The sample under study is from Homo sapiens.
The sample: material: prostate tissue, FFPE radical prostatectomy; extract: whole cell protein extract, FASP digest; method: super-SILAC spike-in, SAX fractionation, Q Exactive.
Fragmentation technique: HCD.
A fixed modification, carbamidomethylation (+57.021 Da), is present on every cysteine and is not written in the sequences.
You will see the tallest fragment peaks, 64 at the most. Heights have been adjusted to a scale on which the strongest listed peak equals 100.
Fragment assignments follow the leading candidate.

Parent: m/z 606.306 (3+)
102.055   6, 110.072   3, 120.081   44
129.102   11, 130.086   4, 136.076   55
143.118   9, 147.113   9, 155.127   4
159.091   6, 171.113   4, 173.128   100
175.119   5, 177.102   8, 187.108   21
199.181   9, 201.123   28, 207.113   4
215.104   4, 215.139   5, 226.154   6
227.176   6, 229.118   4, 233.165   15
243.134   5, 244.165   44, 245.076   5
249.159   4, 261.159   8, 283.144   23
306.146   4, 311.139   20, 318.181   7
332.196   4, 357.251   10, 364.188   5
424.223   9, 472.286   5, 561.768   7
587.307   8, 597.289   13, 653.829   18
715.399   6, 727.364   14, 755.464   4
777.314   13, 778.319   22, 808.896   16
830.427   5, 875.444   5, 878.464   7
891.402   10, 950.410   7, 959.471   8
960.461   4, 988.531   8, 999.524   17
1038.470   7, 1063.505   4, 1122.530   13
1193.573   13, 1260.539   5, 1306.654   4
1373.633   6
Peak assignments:
147.11 y1 +K
244.17 y2 +P
357.25 y3 +I
587.31 y5 +N(deam)D
715.40 y6 +K
830.43 y7 +D
959.47 y8 +E
1122.53 y9 +Y
561.77 y9^2
1193.57 y10 +A
597.29 y10^2
1306.65 y11 +L
653.83 y11^2
727.36 y12^2 +F
808.90 y13^2 +Y
201.12 b2 +SL
364.19 b3 +Y
129.10 y1-H2O
130.09 y1-NH3
226.15 y2-H2O
173.13 a2
229.12 internal-DI
233.17 internal-FL-CO
245.08 internal-ED
261.16 internal-FL
283.14 internal-YF-CO
311.14 internal-YF
332.20 internal-FLA
424.22 internal-LYF
102.06 Imm-E
120.08 Imm-F
136.08 Imm-Y
Sequence: SLYFLAYEDKN(deam)DIPK
Match confidence: 99%
PTMs: deamidation on N11
Molecular formula: C85H125N17O27
Monoisotopic mass: 1815.8931 Da
Cleavages seen: 12 of 14
Species: Homo sapiens
Measured neutral mass: 1815.896 Da
Residues the ladder does not order: S1-L2, N11-D12